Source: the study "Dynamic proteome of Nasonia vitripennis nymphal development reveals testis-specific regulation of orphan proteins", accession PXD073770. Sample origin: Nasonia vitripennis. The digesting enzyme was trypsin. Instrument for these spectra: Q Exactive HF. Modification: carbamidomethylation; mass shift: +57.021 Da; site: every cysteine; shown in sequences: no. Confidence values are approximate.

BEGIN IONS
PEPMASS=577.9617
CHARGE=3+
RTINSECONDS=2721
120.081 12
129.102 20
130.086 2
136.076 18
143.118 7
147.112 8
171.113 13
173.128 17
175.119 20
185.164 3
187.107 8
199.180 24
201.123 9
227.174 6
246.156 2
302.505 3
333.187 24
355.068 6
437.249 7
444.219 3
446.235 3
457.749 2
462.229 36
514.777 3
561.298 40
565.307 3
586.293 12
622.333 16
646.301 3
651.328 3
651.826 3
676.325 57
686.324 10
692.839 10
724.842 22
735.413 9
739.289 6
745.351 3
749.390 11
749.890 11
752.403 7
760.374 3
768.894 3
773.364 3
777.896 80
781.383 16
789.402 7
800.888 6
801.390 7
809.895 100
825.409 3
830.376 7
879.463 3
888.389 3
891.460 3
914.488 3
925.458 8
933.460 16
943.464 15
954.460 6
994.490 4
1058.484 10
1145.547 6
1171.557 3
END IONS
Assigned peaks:
- 809.895: y15(2+)
- 777.896: y15-CH4SO(2+)
- 676.325: y6
- 561.298: y5
- 462.229: y4
- 333.187: y3
- 724.842: y13(2+)
- 175.119: y1
- 173.128: SI-CO internal
- 781.383: y14(2+)
- 933.460: y9
- 943.464: b9
- 171.113: b2
- 586.293: b11(2+)
- 749.890: y14-CH4SO(2+) M+1
- 749.390: y14-CH4SO(2+)
- 692.839: y13-CH4SO(2+)
- 735.413: b7-CH4SO
- 201.123: SI internal
- 925.458: b9-H2O
- 143.118: a2
- 801.390: y15-NH3(2+)
- 789.402: y7
- 1145.547: y11
- 800.888: y15-H2O(2+)
- 651.826: y12(2+) M+1
- 879.463: b9-CH4SO
- 651.328: y12(2+)
- 444.219: y4-H2O
- 246.156: y2
Best hit: IGIM(ox)RPDGSIDVESAR, probability 99%
Mods: oxidation on M4; Precursor mass error: +0.7 ppm; Backbone bonds with an ion: 13 of 15; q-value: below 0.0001; Protein match: Putative odorant binding protein 26 (OBP26, G8B1N1); Position in protein: 72-87; Organism: Nasonia vitripennis; Order taken from the database: P6-D7, G8-S9